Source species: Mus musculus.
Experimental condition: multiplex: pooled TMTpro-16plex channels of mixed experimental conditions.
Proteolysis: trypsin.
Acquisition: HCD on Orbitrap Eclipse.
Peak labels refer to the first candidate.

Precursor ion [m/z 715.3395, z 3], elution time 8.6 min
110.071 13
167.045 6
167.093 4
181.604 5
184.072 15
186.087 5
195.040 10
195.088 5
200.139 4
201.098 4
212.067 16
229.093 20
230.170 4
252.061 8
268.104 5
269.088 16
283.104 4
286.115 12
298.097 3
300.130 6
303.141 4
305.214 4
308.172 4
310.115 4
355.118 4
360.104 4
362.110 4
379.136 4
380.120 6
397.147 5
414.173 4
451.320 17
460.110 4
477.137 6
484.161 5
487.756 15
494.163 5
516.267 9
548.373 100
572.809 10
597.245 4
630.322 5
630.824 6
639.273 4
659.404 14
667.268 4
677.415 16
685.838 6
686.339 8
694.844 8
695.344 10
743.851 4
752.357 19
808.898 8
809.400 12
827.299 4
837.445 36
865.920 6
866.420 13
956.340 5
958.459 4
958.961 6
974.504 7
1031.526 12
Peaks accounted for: y1 (451.320) | y2 (548.373) | y3 (677.415) | y4 (837.445) | y5 (974.504) | y5^2 (487.756) | y6 (1031.526) | y6^2 (516.267) | y7^2 (572.809) | y8^2 (630.322) | y9^2 (694.844) | y10^2 (752.357) | y11^2 (808.898) | y12^2 (865.920) | y14^2 (958.459) | b2 (229.093) | b3 (286.115) | b4 (414.173) | y3-18 (659.404) | y9-18^2 (685.838) | b2-17 (212.067) | b3-18 (268.104) | b3-17 (269.088) | b4-17 (397.147) | a2 (201.098) | int(GH-28) (167.093) | int(GQ) (186.087) | int(GH) (195.088) | int(HC[Carbamidomethyl]) (298.097) | int(NGQ) (300.130) | int(LGH) (308.172) | int(GHC[Carbamidomethyl]) (355.118) | int(DED) (360.104) | int(GHC[Carbamidomethyl]E) (484.161) | H immonium (110.071) | intact tag (305.214) | y8^2 M+1 (630.824) | y9-18^2 M+1 (686.339) | y9^2 M+1 (695.344) | y11^2 M+1 (809.400) | y14^2 M+1 (958.961)
Candidate peptides:
  NNGQNLDEDLGHC[Carbamidomethyl]EPK[TMTpro] (0.99)
Modifications: carbamidomethylation on C13 and a TMTpro tag on K16
Elemental formula: C81[13C]7H139N25[15N]2O33S
Precursor mass error: +2.0 ppm
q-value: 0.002
Order not shown by the fragments: none